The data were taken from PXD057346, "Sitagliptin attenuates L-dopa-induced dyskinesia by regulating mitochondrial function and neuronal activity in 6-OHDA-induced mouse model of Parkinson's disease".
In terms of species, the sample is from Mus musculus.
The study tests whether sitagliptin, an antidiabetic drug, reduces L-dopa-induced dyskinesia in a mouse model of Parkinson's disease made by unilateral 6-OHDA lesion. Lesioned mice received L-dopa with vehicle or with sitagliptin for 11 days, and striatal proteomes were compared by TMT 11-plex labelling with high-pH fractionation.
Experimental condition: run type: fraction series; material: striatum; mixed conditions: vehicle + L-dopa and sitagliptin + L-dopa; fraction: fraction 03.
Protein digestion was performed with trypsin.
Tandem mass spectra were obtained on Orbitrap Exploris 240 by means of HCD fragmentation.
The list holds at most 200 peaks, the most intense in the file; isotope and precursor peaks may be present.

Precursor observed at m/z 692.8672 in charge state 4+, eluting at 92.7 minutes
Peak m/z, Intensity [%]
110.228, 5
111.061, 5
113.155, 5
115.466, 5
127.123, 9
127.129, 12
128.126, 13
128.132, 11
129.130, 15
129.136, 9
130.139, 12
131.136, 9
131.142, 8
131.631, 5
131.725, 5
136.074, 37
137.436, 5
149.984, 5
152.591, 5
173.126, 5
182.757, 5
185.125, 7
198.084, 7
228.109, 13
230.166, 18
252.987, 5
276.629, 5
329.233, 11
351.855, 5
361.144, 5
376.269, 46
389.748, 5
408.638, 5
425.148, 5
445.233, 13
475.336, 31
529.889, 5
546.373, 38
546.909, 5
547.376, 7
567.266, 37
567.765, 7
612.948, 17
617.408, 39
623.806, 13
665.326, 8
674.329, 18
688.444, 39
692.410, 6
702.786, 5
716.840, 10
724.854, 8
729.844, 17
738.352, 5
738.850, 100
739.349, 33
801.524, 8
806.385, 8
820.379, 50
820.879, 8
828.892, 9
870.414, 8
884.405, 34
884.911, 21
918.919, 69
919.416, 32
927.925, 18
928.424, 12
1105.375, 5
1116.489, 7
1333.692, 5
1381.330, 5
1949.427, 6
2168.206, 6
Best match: [TMT6plex]-VW[Oxidation]SRDEDITEYQSILAAAVK[TMT6plex] - likely
Precursor neutral mass: 2767.440 Da
Identified fragments: 127.123 = reporter | 127.129 = reporter | 128.126 = reporter | 128.132 = reporter | 129.130 = reporter | 129.136 = reporter | 130.139 = reporter | 131.136 = reporter | 131.142 = reporter | 136.074 = Y immonium | 185.125 = internal-LA | 230.166 = cleaved tag | 329.233 = b1 | 376.269 = y1 | 445.233 = b5²⁺ | 475.336 = y2 | 546.373 = y3 | 547.376 = y3 13C | 567.266 = b7²⁺ | 567.765 = b7²⁺ 13C | 617.408 = y4 | 623.806 = b8²⁺ | 665.326 = b9-H2O²⁺ | 674.329 = b9²⁺ | 688.444 = y5 | 729.844 = b10-H2O²⁺ | 738.850 = b10²⁺ | 739.349 = b10²⁺ 13C | 801.524 = y6 | 820.379 = b11²⁺ | 820.879 = b11²⁺ 13C | 884.405 = b12²⁺ | 884.911 = b12²⁺ 13C | 918.919 = b13-H2O²⁺ | 919.416 = b13-H2O²⁺ 13C | 927.925 = b13²⁺ | 928.424 = b13²⁺ 13C | 1116.489 = b7-NH3